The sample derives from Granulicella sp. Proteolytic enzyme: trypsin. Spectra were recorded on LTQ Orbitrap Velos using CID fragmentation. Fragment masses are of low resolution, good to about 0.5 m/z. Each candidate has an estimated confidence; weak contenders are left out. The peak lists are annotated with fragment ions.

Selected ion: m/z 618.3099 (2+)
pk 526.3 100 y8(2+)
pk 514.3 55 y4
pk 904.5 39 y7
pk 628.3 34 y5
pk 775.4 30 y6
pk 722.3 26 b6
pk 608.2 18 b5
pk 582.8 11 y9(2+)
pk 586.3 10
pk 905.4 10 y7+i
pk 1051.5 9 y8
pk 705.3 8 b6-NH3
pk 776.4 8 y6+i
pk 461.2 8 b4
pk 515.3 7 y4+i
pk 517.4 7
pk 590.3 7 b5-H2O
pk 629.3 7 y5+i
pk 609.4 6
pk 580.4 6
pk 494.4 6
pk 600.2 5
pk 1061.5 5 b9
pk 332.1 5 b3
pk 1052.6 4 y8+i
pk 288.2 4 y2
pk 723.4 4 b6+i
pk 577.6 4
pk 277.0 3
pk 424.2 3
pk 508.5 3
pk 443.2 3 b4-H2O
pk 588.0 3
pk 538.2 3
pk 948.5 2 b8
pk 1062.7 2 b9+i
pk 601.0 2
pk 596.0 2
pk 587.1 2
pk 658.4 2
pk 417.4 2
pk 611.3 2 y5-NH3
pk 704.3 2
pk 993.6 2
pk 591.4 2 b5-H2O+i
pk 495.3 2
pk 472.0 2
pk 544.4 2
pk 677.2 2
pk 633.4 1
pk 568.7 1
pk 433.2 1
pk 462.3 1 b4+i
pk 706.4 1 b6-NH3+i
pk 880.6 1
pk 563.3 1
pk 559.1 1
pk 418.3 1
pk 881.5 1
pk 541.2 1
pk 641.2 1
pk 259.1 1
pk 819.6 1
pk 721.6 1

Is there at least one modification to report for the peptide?
Yes, as follows: oxidation on M3.

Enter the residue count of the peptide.
Its length is 10 residues.

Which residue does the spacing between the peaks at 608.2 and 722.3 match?
Between the peaks lies a gap of 114.1, matching asparagine (N), for which the residue mass is 114.0.

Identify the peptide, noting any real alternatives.
ALM[Oxidation]EFNPELR (confidence 99%)